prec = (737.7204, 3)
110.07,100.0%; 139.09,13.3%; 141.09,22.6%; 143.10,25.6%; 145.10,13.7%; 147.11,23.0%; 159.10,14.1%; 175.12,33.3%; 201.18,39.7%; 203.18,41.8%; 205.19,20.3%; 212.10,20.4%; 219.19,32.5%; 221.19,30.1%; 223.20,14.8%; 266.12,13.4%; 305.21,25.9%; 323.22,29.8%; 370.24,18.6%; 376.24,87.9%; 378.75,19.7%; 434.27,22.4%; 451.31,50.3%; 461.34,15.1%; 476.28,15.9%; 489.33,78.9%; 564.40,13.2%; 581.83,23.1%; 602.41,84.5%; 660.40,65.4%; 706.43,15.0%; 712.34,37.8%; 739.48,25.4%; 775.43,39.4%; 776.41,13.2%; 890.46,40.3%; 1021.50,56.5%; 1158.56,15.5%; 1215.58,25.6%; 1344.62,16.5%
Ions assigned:
175.12 y1 +R
476.28 y4 +SLT
660.40 y6 +AL
775.43 y7 +D
890.46 y8 +D
1021.50 y9 +M
1158.56 y10 +H
1215.58 y11 +G
1344.62 y12 +E
376.24 b1 +(itraq8)-A
489.33 b2 +I
602.41 b3 +L
739.48 b4 +H
370.24 b4^2
434.27 b5^2 +Q
461.34 a2
266.12 int HQ
110.07 imm. H
Peptide: (itraq8)-AILHQEGHMDDALSLTR
Match confidence: 0.99
Modified residues: an iTRAQ 8-plex tag on the N-terminus
Precursor mass error: -1.2 ppm
Share of listed intensity explained: 58%
Order not shown by the fragments: A12-L13, S14-T16

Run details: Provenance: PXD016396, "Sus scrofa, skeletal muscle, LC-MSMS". Organism: Sus scrofa domesticus. Sample details: run type: fraction series; strain: Duroc x Landrace x Large White crossbred; material: longissimus dorsi skeletal muscle; multiplexed diets: control (1.31% lysine), lysine deficiency (0.83% lysine), lysine rescue, pooled reference; fraction: 14. Digestion enzyme: trypsin. The instrument in this experiment was Orbitrap Fusion; ions were fragmented by HCD.